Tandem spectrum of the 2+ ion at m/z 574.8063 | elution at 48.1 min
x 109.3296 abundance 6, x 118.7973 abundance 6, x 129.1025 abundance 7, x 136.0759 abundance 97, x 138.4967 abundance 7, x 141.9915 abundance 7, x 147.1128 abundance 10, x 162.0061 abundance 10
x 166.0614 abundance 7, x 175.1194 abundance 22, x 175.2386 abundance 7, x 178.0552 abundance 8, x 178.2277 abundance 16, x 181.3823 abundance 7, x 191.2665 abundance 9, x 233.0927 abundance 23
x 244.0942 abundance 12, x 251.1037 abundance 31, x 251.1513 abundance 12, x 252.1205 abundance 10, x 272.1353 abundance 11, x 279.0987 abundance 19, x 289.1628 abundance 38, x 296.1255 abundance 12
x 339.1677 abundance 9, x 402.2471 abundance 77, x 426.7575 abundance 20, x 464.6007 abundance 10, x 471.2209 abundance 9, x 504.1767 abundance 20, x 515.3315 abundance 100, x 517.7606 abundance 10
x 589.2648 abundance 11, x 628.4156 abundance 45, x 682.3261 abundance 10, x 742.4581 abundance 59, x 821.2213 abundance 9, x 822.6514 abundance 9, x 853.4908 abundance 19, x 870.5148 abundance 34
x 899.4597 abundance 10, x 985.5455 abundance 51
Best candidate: YDQNLLINR - 0.99
Mods: none
Monoisotopic mass: 1147.5986 Da
Precursor error: -0.5 ppm
Matched intensity: 71%
Cleavages seen: 8 of 8
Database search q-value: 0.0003
Protein match: Zinc finger protein, putative (PBANKA_0100800, A0A509ABF0)
Residues: 995-1003
Observed mass: 1147.598 Da
Assignments: 175.1194 (y1), 289.1628 (y2), 402.2471 (y3), 515.3315 (y4), 628.4156 (y5), 742.4581 (y6), 870.5148 (y7), 985.5455 (y8), 279.0987 (b2), 272.1353 (y2-NH3), 853.4908 (y7-NH3), 504.1767 (b4-NH3), 251.1037 (a2), 244.0942 (int DQ), 471.2209 (int DQNL), 136.0759 (immonium Y)

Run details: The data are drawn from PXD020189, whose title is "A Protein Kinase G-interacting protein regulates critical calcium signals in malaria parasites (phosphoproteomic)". The biological source of the sample is Plasmodium berghei ANKA. Proteins separated by SDS-PAGE, 180-220 kDa band excised, in-gel trypsin digestion, TiO2 then Fe-NTA phosphopeptide enrichment; nanoLC C18 90 min gradient, Orbitrap Fusion Lumos DDA with HCD. Proteins were cut into peptides with trypsin. Instrument | Orbitrap Fusion Lumos.